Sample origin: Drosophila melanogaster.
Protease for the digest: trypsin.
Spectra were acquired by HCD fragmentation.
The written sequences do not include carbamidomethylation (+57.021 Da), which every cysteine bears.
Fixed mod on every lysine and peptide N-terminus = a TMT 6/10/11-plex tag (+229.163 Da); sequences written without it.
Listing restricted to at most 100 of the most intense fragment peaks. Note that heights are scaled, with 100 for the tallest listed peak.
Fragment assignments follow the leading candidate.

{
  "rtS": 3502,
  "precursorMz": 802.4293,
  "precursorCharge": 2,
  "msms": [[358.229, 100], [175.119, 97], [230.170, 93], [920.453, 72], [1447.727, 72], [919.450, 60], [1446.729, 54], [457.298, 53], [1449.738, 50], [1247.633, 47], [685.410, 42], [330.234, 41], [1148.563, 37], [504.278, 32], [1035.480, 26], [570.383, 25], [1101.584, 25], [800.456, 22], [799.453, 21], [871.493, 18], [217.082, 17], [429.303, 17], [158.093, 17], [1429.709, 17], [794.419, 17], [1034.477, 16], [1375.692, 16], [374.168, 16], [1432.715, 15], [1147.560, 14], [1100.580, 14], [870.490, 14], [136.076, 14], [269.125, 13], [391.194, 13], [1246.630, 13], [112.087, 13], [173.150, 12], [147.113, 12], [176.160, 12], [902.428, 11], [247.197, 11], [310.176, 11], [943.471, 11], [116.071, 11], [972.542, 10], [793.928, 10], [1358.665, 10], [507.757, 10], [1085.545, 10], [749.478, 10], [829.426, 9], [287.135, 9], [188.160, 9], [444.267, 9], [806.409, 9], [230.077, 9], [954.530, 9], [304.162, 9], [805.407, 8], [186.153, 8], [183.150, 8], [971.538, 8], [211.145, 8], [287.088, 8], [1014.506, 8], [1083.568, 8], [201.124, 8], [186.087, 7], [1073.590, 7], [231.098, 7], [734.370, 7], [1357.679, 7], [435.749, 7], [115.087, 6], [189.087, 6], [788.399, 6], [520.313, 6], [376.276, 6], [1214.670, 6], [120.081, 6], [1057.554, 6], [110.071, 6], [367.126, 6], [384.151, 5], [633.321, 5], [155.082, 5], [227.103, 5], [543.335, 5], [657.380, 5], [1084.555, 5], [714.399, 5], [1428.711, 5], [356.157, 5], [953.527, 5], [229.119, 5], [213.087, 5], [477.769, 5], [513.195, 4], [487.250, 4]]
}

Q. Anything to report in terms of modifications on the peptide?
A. Nope.

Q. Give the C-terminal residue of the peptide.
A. Arginine (R).

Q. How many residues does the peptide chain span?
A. Residues: 12.

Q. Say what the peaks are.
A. {"y1": 175.12, "y2": 304.16, "y3": 391.19, "y4": 504.28, "y5": 633.32, "y6": 734.37, "y7": 805.41, "y8": 919.45, "y9": 1034.48, "y10": 1147.56, "y11": 1246.63, "b1": 358.23, "b2": 457.30, "b3": 570.38, "b4": 685.41, "b5": 799.45, "b6": 870.49, "b7": 971.54, "b8": 1100.58, "y1-NH3": 158.09, "y2-NH3": 287.14, "y3-NH3": 374.17, "y4-NH3": 487.25, "y8-NH3": 902.43, "b7-H2O": 953.53, "a1": 330.23, "a2": 429.30, "internal-NA": 186.09, "internal-SE-CO": 189.09, "internal-IS": 201.12, "internal-TE-H2O": 213.09, "internal-SE": 217.08, "internal-ID": 229.12, "internal-DN": 230.08, "internal-TE": 231.10, "imm. R-NH3": 112.09, "cleaved tag": 230.17, "b5 13C": 800.46}

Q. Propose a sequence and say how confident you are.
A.
- QVIDNATEISER (99%)

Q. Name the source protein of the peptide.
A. Vinculin (Vinc, O46037), residues 300 to 311.